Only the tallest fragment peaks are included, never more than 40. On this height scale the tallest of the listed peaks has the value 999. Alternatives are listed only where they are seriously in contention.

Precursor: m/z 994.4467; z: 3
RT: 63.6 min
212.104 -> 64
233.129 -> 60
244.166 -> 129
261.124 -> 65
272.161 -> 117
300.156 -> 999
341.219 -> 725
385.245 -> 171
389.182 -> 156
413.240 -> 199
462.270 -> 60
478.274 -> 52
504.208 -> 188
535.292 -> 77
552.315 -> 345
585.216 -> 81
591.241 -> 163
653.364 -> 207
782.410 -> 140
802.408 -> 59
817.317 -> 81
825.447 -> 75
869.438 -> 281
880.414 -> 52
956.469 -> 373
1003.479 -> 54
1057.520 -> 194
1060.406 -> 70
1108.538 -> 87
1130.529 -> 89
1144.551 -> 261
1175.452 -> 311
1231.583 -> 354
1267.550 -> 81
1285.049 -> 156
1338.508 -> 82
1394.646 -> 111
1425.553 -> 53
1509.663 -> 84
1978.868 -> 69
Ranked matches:
#1 ADLIPYQDSPEDQDYSSTSSETPNPPK - secure, 99%
Modifications: none; Matched intensity: 83%; Backbone bonds with an ion: 15 of 26; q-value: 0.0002; Residues the ladder does not order: A1-L3, P5-S9, P10-Q13, P23-N24, P26-K27
Peak labels: 244.166 (y2 +PK), 341.219 (y3 +P), 552.315 (y5 +PN), 653.364 (y6 +T), 782.410 (y7 +E), 869.438 (y8 +S), 956.469 (y9 +S), 1057.520 (y10 +T), 1144.551 (y11 +S), 1231.583 (y12 +S), 1394.646 (y13 +Y), 1509.663 (y14 +D), 1978.868 (y18), 1285.049 (y23(2+)), 300.156 (b3 +ADL), 413.240 (b4 +I), 1003.479 (b9), 535.292 (y5-17), 272.161 (a3), 385.245 (a4), 212.104 (int(PN)), 233.129 (int(PY-28)), 261.124 (int(PY)), 389.182 (int(PYQ)), 504.208 (int(PYQD)), 585.216 (int(PEDQD)), 591.241 (int(PYQDS))

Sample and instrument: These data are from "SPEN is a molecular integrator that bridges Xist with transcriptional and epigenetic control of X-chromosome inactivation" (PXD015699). Organism(s): Mus musculus. The sample: material: nuclear extract; extract: GFP-trap immunoprecipitate. Protease for the digest: trypsin. Fragment spectra were generated by HCD and measured on Q Exactive HF-X.